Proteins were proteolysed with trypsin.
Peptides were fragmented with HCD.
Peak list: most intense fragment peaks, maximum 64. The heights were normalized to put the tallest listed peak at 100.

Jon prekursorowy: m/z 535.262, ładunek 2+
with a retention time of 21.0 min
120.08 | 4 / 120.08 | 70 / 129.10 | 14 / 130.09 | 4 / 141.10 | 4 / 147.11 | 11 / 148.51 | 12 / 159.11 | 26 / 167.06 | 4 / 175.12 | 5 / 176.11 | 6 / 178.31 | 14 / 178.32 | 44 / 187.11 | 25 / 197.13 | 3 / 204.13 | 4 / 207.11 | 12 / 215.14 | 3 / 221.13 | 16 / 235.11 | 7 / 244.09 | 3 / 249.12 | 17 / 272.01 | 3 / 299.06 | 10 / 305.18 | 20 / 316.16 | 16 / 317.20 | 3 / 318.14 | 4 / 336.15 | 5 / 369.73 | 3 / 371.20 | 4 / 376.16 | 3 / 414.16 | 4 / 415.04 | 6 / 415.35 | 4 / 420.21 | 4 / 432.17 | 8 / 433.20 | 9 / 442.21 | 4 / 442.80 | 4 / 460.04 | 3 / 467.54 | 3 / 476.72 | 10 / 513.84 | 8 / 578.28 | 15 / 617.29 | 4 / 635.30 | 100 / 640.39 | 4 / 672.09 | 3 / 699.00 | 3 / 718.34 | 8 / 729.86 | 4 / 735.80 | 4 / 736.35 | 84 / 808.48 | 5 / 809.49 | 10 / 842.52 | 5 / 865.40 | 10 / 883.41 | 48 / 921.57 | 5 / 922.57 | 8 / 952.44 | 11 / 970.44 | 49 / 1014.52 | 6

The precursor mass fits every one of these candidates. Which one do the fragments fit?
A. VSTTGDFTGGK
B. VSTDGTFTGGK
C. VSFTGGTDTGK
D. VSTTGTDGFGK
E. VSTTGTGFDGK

C
b and y ions that find a matching peak: 6 for A, 6 for B, 11 for C, 6 for D and 6 for E.

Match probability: 0.99
Explained peaks: 147.11 y1, 204.13 y2, 305.18 y3, 420.21 y4, 578.28 y6, 635.30 y7, 736.35 y8, 883.41 y9, 442.21 y9²⁺, 970.44 y10, 187.11 b2, 129.10 y1-H2O, 130.09 y1-NH3, 617.29 y7-H2O, 718.34 y8-H2O, 865.40 y9-H2O, 433.20 y9-H2O²⁺, 952.44 y10-H2O, 476.72 y10-H2O²⁺, 316.16 b3-H2O, 159.11 a2, 207.11 internal-SF-CO, 221.13 internal-FT-CO, 235.11 internal-SF, 249.12 internal-FT, 318.14 internal-SFT-H2O, 336.15 internal-SFT, 120.08 imm. F